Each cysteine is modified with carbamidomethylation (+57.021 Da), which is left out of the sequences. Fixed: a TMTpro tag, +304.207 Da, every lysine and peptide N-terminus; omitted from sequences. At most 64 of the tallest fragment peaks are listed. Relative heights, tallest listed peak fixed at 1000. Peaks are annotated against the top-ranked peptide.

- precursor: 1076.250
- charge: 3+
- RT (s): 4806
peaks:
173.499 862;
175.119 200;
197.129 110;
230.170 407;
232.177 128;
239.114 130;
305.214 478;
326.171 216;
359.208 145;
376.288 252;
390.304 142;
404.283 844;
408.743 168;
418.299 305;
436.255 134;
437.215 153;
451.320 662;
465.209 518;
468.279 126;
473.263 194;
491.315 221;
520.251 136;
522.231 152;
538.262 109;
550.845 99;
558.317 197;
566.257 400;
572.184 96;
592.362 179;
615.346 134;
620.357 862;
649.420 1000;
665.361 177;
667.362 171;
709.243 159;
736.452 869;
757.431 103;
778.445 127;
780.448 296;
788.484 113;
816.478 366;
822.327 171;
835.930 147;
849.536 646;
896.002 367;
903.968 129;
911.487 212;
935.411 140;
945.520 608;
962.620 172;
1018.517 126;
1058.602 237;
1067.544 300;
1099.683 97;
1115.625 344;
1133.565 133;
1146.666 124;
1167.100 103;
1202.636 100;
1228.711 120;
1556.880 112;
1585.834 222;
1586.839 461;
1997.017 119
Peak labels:
y1: 451.320
y3: 649.420
y4: 736.452
y5: 849.536
y6: 962.620
y7: 1099.683
y12 2+: 835.930
b1: 404.283
b2: 491.315
b3: 620.357
b5: 816.478
b6: 945.520
b7: 1058.602
b8: 1115.625
b9: 1228.711
b12: 1556.880
a1: 376.288
a3: 592.362
a5: 788.484
int PV: 197.129
int EPV: 326.171
int PDEDD: 572.184
int PDEDDH: 709.243
tag ion: 305.214
Shortlist:
  VSEPVEIGIQVTPDEDDHLLSPTK | 99%
Modifications: only the fixed ones; Chemical formula: C130[13C]14H234N30[15N]4O48; Theoretical neutral mass: 3225.7266 Da; Observed mass: 3225.728 Da; Stretches of unproven order: P4-V5, Q10-T12, P13-D17, P22-T23

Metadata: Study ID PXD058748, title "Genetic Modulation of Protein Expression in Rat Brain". The sample is from Rattus norvegicus. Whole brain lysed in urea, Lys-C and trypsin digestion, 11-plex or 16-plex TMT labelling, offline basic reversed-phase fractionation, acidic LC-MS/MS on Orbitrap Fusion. Recorded for this sample: material: whole brain. The sample was digested using trypsin. Data were collected with HCD fragmentation on Orbitrap Fusion.